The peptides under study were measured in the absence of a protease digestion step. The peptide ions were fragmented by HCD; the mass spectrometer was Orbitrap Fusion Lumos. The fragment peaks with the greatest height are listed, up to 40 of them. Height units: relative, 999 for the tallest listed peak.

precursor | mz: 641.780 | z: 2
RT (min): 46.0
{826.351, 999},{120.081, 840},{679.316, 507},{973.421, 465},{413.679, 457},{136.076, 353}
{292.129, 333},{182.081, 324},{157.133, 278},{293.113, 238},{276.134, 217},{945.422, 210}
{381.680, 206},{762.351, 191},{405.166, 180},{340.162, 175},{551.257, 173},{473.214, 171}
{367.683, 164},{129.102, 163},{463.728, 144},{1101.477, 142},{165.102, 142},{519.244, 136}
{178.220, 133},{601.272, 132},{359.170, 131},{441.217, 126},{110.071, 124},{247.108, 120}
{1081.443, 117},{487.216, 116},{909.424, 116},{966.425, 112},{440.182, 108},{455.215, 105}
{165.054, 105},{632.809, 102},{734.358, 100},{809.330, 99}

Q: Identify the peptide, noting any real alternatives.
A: AIDHNQM[Oxidation]FQY [almost certain, 99%]

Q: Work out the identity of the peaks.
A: 110.071 is H immonium; 120.081 is F immonium; 136.076 is Y immonium; 157.133 is a2; 182.081 is y1; 276.134 is b5++; 292.129 is y2-H2O; 293.113 is y2-NH3; 340.162 is b6++; 405.166 is b7-NH3++; 413.679 is b7++; 440.182 is y3-NH3; 487.216 is b8++; 551.257 is b5; 679.316 is b6; 762.351 is b7-CH4SO; 809.330 is b7-NH3; 826.351 is b7; 909.424 is b8-CH4SO; 945.422 is a8; 973.421 is b8; 1101.477 is b9